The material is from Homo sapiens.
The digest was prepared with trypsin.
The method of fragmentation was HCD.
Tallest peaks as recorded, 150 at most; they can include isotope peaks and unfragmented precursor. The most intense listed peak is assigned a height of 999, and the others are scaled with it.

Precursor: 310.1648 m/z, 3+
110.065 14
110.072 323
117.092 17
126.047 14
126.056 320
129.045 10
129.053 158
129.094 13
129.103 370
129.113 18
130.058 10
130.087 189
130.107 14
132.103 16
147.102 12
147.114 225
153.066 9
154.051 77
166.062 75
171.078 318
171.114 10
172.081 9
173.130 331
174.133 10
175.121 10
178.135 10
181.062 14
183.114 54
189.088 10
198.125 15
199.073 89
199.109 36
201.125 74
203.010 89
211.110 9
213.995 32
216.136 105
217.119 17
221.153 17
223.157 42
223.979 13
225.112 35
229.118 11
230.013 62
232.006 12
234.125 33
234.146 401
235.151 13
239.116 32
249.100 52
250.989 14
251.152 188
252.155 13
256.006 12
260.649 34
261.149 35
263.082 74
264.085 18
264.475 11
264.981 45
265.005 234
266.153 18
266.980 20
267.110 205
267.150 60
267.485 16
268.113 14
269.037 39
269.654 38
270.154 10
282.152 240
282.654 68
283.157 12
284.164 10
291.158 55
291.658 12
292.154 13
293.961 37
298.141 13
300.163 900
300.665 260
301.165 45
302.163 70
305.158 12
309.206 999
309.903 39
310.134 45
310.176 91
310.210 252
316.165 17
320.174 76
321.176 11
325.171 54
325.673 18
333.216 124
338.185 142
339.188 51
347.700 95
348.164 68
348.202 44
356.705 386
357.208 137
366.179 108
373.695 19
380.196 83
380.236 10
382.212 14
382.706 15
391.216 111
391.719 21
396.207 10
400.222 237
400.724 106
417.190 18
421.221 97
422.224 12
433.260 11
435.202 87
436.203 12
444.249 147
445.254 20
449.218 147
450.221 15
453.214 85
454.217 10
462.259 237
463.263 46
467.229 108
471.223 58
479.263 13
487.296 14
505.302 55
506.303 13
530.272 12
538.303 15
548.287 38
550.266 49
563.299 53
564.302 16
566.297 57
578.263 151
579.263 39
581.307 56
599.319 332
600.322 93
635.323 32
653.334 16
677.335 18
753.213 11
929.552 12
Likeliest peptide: ESLHEVSK
Posterior probability: 99%
Elemental formula: C39H65N11O15
Calculated monoisotopic mass: 927.4662 Da
Mass error: +6.9 ppm
Intensity explained: 60%
Neutral mass: 927.473 Da
Residues the ladder does not order: none
Fragment matches:
| m/z | ion |
|---|---|
| 110.072 | imm. H |
| 129.103 | y1-H2O |
| 130.087 | y1-NH3 |
| 147.114 | y1 |
| 173.130 | int SL-CO |
| 174.133 | int SL-CO isotope |
| 183.114 | int SL-H2O |
| 189.088 | a2 |
| 199.073 | b2-H2O |
| 201.125 | int SL |
| 211.110 | int EV-H2O |
| 216.136 | y2-H2O |
| 217.119 | y2-NH3 |
| 223.157 | int LH-CO |
| 225.112 | b4-H2O++ |
| 229.118 | int EV |
| 234.146 | y2 |
| 235.151 | y2 isotope |
| 239.116 | int HE-CO |
| 249.100 | int HE-H2O |
| 251.152 | int LH |
| 252.155 | int LH isotope |
| 267.110 | int HE |
| 267.150 | y7+++ |
| 267.485 | y7+++ isotope |
| 268.113 | int HE isotope |
| 291.158 | y5-H2O++ |
| 291.658 | y5-H2O++ isotope |
| 300.163 | y5++ |
| 300.665 | y5++ isotope |
| 301.165 | y5++ 2nd isotope |
| 320.174 | int SLH-H2O |
| 321.176 | int SLH-H2O isotope |
| 333.216 | y3 |
| 338.185 | int SLH |
| 339.188 | int SLH isotope |
| 347.700 | y6-H2O++ |
| 348.202 | y6-H2O++ isotope |
| 356.705 | y6++ |
| 357.208 | y6++ isotope |
| 366.179 | int HEV |
| 380.196 | int LHE |
| 391.216 | y7-H2O++ |
| 391.719 | y7-H2O++ isotope |
| 400.222 | y7++ |
| 400.724 | y7++ isotope |
| 444.249 | y4-H2O |
| 445.254 | y4-H2O isotope |
| 449.218 | b4-H2O |
| 450.221 | b4-H2O isotope |
| 453.214 | int HEVS |
| 454.217 | int HEVS isotope |
| 462.259 | y4 |
| 463.263 | y4 isotope |
| 467.229 | b4 |
| 479.263 | int LHEV |
| 578.263 | b5-H2O |
| 579.263 | b5-H2O isotope |
| 581.307 | y5-H2O |
| 599.319 | y5 |
| 600.322 | y5 isotope |
| 677.335 | b6-H2O |